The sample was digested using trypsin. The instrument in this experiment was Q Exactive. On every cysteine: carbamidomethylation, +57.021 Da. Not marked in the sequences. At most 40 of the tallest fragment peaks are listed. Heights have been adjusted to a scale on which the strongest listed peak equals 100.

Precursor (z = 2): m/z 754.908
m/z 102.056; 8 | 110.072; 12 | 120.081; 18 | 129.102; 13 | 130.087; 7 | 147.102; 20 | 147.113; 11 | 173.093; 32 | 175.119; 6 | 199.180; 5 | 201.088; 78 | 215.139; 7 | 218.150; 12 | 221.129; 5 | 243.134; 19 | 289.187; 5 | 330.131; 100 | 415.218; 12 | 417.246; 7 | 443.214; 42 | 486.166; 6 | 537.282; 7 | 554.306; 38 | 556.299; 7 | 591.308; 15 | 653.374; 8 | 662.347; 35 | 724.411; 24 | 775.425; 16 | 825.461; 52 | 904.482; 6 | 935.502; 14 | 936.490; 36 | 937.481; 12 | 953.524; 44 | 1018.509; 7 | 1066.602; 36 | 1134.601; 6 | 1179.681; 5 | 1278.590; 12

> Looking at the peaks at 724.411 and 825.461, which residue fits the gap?
Difference 101.050, in line with threonine (T) (residue mass 101.048).

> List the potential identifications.
AEELLQTAVHQAAK [99%]

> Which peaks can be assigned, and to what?
b3 at 330.13; b2 at 201.09; y8 at 825.46; y9 at 953.52; b4 at 443.21; y5 at 554.31; y10 at 1066.60; y9-NH3 at 936.49; a2 at 173.09; y7 at 724.41; internal EL at 243.13; y9-H2O at 935.50; y1-H2O at 129.10; a4 at 415.22; y2 at 218.15; imm H at 110.07; y1 at 147.11; imm E at 102.06; y6 at 653.37; y4 at 417.25; b5 at 556.30; y1-NH3 at 130.09; internal EL-CO at 215.14; y5-NH3 at 537.28; y11 at 1179.68; y3 at 289.19

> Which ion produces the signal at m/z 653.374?
The peak at m/z 653.374 is y6: the last 6 residues (VHQAAK), charge 1+.